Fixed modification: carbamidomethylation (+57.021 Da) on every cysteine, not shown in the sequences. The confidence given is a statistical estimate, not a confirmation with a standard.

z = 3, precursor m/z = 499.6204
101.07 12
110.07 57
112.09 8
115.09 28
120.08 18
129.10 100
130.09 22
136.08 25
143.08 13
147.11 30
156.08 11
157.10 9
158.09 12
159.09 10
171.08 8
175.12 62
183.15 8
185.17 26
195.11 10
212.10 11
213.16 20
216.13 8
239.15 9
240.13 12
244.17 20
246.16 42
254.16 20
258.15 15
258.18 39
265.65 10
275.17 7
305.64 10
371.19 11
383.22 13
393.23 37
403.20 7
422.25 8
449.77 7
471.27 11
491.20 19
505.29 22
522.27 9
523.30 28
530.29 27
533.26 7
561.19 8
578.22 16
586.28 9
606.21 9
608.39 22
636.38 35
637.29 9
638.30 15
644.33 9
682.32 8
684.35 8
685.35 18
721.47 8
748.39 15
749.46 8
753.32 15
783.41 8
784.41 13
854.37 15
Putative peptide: PRPATLLSKEEQK, 99%
Modified residues: none
Chemical formula: C65H113N19O21
Theoretical neutral mass: 1495.8358 Da
Matched intensity: 33%
Backbone bonds with an ion: 8 of 12
From protein: Eukaryotic translation initiation factor 3 subunit B (prt-1, Q7S464)
Protein positions: 635-647
Species: Neurospora crassa
Peak identities:
- 147.11: y1
- 275.17: y2
- 533.26: y4
- 748.39: y6
- 254.16: b2
- 422.25: b4
- 523.30: b5
- 636.38: b6
- 749.46: b7
- 129.10: y1-H2O
- 130.09: y1-NH3
- 258.15: y2-NH3
- 644.33: y5-NH3
- 505.29: b5-H2O
- 608.39: a6
- 721.47: a7
- 101.07: immonium Q
- 112.09: immonium R-NH3

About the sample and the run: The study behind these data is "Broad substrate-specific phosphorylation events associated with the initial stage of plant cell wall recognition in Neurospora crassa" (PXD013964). Sampled organism(s): Neurospora crassa. Sample details: strain: FGSC 2489; genotype: wild type; medium: Vogel's salts, pre-grown on 2% sucrose; treatment: cellobiose; dose: 0.5%; time: 2 minute. The protease used was trypsin. Acquisition was done on Q Exactive.